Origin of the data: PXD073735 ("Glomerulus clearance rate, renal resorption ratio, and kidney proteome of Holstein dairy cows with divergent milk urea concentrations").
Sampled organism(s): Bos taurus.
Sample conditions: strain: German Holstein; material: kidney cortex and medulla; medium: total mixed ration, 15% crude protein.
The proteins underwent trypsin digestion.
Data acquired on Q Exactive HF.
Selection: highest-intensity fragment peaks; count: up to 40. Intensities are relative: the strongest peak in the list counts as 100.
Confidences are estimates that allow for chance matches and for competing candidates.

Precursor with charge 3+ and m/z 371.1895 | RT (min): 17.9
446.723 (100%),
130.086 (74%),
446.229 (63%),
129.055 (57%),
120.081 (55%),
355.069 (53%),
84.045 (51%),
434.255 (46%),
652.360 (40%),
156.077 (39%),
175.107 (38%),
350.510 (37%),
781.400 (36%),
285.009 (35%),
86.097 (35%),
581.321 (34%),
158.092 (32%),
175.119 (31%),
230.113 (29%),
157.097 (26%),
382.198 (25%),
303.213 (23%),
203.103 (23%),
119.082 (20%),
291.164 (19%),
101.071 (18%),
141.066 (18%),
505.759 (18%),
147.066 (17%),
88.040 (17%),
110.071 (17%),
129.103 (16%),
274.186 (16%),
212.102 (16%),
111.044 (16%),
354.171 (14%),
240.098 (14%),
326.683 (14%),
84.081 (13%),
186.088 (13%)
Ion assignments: y1 +R 175.12, y2 +K 303.21, y3 +M 434.26, y4 +F 581.32, y4++ 291.16, y5 +A 652.36, y5++ 326.68, y6 +E 781.40, y8++ +TQ 505.76, b2 +TT 203.10, y1-NH3 158.09, y6-H2O++ 382.20, y7-H2O++ 446.23, y7-NH3++ 446.72, a2 175.11, internal-TQ-H2O 212.10, internal-TQ 230.11, imm. E-H2O 84.05, imm. K-NH3 84.08, imm. Q 101.07, imm. F 120.08
Proposed sequence: TTQEAFMKR, very high
Mods: none
Share of listed intensity explained: 57%
Backbone bonds with an ion: 8 of 8
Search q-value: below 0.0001
Organism: Bos taurus
Residues whose order the peaks leave open: none